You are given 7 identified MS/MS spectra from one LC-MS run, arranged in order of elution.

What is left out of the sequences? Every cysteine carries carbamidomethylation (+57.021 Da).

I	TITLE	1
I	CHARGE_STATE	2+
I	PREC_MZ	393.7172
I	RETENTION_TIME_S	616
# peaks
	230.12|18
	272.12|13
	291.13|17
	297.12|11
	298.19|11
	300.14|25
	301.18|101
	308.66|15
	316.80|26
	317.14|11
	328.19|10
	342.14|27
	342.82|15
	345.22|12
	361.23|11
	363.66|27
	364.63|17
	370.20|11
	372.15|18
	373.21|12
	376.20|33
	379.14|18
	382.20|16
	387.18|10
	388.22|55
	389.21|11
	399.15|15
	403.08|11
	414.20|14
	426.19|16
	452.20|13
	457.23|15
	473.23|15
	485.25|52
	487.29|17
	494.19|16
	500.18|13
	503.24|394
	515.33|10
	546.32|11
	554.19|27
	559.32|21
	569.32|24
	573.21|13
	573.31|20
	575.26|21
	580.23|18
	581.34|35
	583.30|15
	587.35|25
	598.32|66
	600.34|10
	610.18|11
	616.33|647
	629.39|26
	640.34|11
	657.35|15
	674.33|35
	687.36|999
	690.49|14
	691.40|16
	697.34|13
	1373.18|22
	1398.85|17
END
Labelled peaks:
* 301.18 = y3
* 388.22 = y4
* 503.24 = y5
* 616.33 = y6
* 308.66 = y6++
* 687.36 = y7
* 583.30 = b6
* 640.34 = b7
* 370.20 = y4-H2O
* 598.32 = y6-H2O
* 387.18 = int. AIDS
Peptide call: VAIDSPGK
Posterior probability: 0.99
Close rivals: -
Modifications: none
Share of listed intensity explained: 71%
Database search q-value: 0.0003
Measured neutral mass: 785.420 Da

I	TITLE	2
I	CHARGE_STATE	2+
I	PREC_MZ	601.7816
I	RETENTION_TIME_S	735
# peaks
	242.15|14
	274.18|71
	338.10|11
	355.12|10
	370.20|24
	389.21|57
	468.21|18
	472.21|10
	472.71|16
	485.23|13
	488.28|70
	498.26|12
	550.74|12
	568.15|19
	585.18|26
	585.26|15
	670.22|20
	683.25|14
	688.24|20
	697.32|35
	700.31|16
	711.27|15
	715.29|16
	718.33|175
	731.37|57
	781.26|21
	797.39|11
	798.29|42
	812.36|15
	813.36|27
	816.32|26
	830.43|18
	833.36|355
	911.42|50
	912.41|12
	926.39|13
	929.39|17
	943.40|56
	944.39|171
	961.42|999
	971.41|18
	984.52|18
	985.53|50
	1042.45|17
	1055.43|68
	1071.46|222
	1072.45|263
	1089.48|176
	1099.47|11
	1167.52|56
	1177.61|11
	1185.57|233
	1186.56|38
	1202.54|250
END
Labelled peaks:
* 274.18 = y2
* 389.21 = y3
* 488.28 = y4
* 718.33 = y6
* 833.36 = y7
* 961.42 = y8
* 1089.48 = y9
* 242.15 = b2
* 370.20 = b3
* 485.23 = b4
* 715.29 = b6
* 929.39 = b8
* 700.31 = y6-H2O
* 816.32 = y7-NH3
* 943.40 = y8-H2O
* 944.39 = y8-NH3
* 472.21 = y8-H2O++
* 472.71 = y8-NH3++
* 1071.46 = y9-H2O
* 1072.45 = y9-NH3
* 468.21 = b4-NH3
Peptide call: LQQDDDVDVR
Posterior probability: 0.99
Close rivals: -
Modifications: none
Share of listed intensity explained: 69%
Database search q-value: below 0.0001
Measured neutral mass: 1201.549 Da

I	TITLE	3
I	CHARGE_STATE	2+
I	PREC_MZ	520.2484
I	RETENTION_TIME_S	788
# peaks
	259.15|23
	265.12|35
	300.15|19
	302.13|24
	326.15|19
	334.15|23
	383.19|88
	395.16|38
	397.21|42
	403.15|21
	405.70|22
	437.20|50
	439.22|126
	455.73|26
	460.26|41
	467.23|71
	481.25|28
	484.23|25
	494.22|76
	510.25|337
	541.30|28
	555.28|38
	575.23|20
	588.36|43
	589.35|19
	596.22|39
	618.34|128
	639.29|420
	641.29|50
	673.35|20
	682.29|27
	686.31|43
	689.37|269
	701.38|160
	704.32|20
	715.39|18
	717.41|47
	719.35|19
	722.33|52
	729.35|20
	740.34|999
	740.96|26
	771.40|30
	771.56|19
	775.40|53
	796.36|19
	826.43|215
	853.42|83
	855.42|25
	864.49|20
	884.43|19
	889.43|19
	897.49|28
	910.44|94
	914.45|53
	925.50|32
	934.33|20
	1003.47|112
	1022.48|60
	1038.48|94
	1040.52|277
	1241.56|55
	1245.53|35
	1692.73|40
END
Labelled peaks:
* 439.22 = y3
* 510.25 = y4
* 639.29 = y5
* 740.34 = y6
* 853.42 = y7
* 910.44 = y8
* 455.73 = y8++
* 300.15 = b3
* 722.33 = y6-H2O
* 383.19 = b4-H2O
Peptide call: EGITEAYEK
Posterior probability: 0.99
Close rivals: -
Modifications: none
Share of listed intensity explained: 45%
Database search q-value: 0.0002
Measured neutral mass: 1038.482 Da

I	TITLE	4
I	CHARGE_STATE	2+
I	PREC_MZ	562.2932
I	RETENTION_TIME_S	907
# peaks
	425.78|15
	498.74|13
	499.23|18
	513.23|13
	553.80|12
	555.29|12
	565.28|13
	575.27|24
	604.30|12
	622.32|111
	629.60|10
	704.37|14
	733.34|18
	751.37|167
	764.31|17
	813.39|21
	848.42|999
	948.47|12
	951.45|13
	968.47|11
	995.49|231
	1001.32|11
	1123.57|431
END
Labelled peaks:
* 622.32 = y6
* 751.37 = y7
* 848.42 = y8
* 995.49 = y9
Peptide call: KFPEGTAFAR
Posterior probability: 0.90
Close rivals: -
Modifications: none
Share of listed intensity explained: 69%
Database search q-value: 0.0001
Measured neutral mass: 1122.572 Da

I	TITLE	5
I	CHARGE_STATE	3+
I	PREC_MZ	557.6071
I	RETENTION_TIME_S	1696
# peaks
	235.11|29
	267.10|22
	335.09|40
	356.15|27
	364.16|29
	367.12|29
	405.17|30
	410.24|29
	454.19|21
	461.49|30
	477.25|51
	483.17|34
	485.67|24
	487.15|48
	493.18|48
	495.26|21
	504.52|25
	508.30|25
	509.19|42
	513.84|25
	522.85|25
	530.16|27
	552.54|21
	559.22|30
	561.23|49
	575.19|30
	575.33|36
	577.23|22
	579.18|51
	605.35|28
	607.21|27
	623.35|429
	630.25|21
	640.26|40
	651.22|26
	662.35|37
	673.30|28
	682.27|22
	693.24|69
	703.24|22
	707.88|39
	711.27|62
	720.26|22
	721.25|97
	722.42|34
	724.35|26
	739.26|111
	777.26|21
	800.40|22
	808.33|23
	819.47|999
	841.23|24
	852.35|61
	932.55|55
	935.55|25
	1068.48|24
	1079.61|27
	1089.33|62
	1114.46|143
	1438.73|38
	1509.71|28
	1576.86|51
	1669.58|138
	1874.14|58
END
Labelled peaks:
* 623.35 = y5
* 722.42 = y6
* 819.47 = y7
* 410.24 = y7++
* 932.55 = y8
* 1079.61 = y9
* 800.40 = y14++
* 739.26 = b7
* 852.35 = b8
* 508.30 = y4-H2O
* 605.35 = y5-H2O
* 575.33 = y10-NH3++
* 487.15 = b5-H2O
* 721.25 = b7-H2O
* 711.27 = a7
* 235.11 = int. SF
* 364.16 = int. PHE
Peptide call: AADSCSFIPVPHELK
Posterior probability: 0.90
Close rivals: -
Modifications: only the fixed ones
Share of listed intensity explained: 55%
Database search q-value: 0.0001
Measured neutral mass: 1669.799 Da

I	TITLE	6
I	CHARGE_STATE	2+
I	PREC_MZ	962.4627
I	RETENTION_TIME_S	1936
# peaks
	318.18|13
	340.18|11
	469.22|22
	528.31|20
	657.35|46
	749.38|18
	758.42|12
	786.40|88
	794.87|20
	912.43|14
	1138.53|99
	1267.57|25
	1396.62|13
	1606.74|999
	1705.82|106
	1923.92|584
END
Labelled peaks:
* 749.38 = y7
* 912.43 = y8
* 1138.53 = y10
* 1267.57 = y11
* 1396.62 = y12
* 1606.74 = y14
* 1705.82 = y15
* 318.18 = b3
* 528.31 = b5
* 657.35 = b6
* 786.40 = b7
* 794.87 = y14-H2O++
* 1923.92 = p
* 340.18 = int. PLE
Peptide call: AFVPLEEPEYTVETSGR
Posterior probability: 0.90
Close rivals: -
Modifications: none
Share of listed intensity explained: 98%
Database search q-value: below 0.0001
Measured neutral mass: 1922.911 Da

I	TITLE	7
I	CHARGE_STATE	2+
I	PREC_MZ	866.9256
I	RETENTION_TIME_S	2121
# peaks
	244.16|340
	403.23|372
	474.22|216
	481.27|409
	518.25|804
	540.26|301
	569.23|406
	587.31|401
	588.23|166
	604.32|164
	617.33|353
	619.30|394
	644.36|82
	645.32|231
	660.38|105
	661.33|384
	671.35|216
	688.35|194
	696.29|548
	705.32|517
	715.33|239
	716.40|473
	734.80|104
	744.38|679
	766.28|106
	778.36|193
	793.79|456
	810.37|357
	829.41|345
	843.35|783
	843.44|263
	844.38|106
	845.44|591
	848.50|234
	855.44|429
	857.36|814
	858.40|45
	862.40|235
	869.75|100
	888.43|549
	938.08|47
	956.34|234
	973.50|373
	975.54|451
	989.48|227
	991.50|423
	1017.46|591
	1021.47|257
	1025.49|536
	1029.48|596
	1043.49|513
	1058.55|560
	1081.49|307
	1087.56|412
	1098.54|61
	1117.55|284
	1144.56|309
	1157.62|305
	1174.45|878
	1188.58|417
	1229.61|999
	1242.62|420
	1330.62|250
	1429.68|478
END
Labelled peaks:
* 474.22 = y4
* 888.43 = y8
* 1017.46 = y9
* 1229.61 = y11
* 617.33 = b5
* 716.40 = b6
* 845.44 = b7
* 1087.56 = b9
* 1098.54 = y10-H2O
* 1242.62 = b11-NH3
Peptide call: IDQFIVELETAPDDK
Posterior probability: 0.90
Close rivals: -
Modifications: none
Share of listed intensity explained: 20%
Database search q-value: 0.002
Measured neutral mass: 1731.837 Da

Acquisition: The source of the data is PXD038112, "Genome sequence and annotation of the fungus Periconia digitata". The sample is from Periconia digitata. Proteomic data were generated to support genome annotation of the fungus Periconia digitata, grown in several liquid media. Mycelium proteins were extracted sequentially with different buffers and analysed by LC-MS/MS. Sample details: strain: Y3 (CNCM I-4278); material: mycelium. Proteolysis: trypsin. What were the spectra measured on? timsTOF Pro.